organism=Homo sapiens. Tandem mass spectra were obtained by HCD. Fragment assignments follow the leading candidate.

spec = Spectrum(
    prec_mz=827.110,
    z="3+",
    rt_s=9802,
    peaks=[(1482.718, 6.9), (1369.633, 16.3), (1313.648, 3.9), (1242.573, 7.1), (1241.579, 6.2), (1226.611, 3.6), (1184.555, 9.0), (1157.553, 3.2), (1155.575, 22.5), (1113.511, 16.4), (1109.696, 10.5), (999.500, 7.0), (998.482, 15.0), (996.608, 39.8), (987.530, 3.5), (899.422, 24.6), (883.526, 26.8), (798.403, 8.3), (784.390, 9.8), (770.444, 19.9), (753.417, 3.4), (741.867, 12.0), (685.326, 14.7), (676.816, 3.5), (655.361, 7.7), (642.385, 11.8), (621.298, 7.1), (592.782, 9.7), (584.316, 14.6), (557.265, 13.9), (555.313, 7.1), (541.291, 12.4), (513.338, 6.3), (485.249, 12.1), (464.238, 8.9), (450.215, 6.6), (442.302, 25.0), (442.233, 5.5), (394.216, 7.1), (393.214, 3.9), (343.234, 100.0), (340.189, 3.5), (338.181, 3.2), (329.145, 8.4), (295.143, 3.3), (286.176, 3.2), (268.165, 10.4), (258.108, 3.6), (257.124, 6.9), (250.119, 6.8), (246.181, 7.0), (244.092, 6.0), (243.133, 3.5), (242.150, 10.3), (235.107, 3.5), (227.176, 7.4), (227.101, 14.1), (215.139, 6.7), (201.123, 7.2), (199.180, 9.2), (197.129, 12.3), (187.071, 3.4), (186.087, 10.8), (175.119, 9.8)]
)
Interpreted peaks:
y3+ 343.234
y9+ 996.608
y8+ 883.526
y4+ 442.302
b8+ 899.422
y7+ 770.444
b10+ 1113.511
b13+ 1369.633
b9+ 998.482
b13++ 685.326
b5+ 584.316
b10++ 557.265
internal-VP 197.129
b4+ 485.249
b14++ 741.867
y6+ 642.385
internal-GQ 186.087
y10+ 1109.696
internal-AVP 268.165
internal-QI 242.150
b7+ 784.390
b11++ 592.782
internal-II-CO 199.180
b11+ 1184.555
internal-QEA 329.145
b15++ 798.403
b6+ 655.361
internal-II 227.176
b2+ 201.123
b12++ 621.298
b12+ isotope 1242.573
y2+ 246.181
b14+ 1482.718
internal-AGQ 257.124
b8++ 450.215
y5+ 513.338
b12+ 1241.579
internal-DAG 244.092
internal-LQEA 442.233
internal-QE 258.108
b13-NH3++ 676.816
b4++ 243.133
internal-DA 187.071
y7-NH3+ 753.417
b3+ 338.181
Suggested sequence: TVHFVAEDVDAGQIILQEAVPVK at M+1 (prob. 90%)
Mods: none | Formula: C112H180N28O35 | Calculated monoisotopic mass: 2477.3166 Da | Intensity explained: 81% | Bond coverage: 20 of 22 | Source protein: Trifunctional purine biosynthetic protein adenosine-3 (GART, P22102) | Position in protein: 942-964 | Taxon: Homo sapiens | Residues the ladder does not order: T1-V2, V22-K23